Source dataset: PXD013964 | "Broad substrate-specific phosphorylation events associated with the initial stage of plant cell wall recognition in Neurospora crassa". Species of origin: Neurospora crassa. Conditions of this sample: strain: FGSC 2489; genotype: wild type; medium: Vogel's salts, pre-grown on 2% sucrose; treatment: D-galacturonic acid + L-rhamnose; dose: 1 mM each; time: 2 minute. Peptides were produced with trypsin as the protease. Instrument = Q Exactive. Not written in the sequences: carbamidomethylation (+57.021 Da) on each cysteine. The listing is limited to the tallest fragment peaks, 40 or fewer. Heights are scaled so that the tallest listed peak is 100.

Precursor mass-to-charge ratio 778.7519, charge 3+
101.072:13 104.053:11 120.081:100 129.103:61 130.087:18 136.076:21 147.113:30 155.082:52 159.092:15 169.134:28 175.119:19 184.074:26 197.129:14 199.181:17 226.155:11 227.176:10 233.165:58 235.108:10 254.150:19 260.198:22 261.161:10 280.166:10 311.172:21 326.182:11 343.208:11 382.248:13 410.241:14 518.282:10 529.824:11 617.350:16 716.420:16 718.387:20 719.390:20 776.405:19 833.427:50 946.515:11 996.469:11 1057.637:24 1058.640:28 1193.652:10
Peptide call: FIPGVGVQDEVDFSKVVEELK (confidence 90%)
Modifications: none | Formula: C107H168N24O34 | Precursor mass error: +7.9 ppm | Matched intensity: 47% | Bonds covered: 7 of 20 | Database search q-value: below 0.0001 | Protein match: Large ribosomal subunit protein uL30m (mrpl33, Q1K8Y7) | Location: 87-107 | Organism: Neurospora crassa | Neutral mass: 2333.234 Da
Peak labels: [(101.072, "immonium Q"), (120.081, "immonium F"), (129.103, "y1-H2O"), (130.087, "y1-NH3"), (147.113, "y1"), (233.165, "a2"), (254.150, "internal-PGV"), (260.198, "y2"), (261.161, "b2"), (311.172, "internal-PGVG"), (410.241, "internal-PGVGV"), (518.282, "y4"), (617.350, "y5"), (716.420, "y6"), (1193.652, "y10")]